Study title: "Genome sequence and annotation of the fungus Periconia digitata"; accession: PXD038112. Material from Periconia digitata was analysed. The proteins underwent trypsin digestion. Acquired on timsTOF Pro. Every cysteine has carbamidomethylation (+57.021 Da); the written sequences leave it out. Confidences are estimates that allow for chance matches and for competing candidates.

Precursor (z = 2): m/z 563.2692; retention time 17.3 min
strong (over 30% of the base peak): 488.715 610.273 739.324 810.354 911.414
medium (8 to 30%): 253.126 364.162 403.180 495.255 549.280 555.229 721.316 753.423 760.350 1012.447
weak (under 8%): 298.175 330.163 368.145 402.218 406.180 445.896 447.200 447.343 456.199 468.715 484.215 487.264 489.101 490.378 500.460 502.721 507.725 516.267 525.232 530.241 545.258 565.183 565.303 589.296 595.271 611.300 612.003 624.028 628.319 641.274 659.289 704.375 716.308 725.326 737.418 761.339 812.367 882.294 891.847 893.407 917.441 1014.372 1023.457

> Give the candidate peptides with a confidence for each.
LTTAEDIEPH
Probability correct: 99%

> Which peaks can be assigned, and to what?
m/z 253.13: y2
m/z 298.18: b3-H2O
m/z 364.16: y3-H2O
m/z 403.18: TTAE internal
m/z 447.20: y8-H2O 2+
m/z 456.20: y8 2+
m/z 495.26: y4
m/z 516.27: b5
m/z 610.27: y5
m/z 721.32: y6-H2O
m/z 739.32: y6
m/z 810.35: y7
m/z 893.41: y8-H2O
m/z 911.41: y8
m/z 1012.45: y9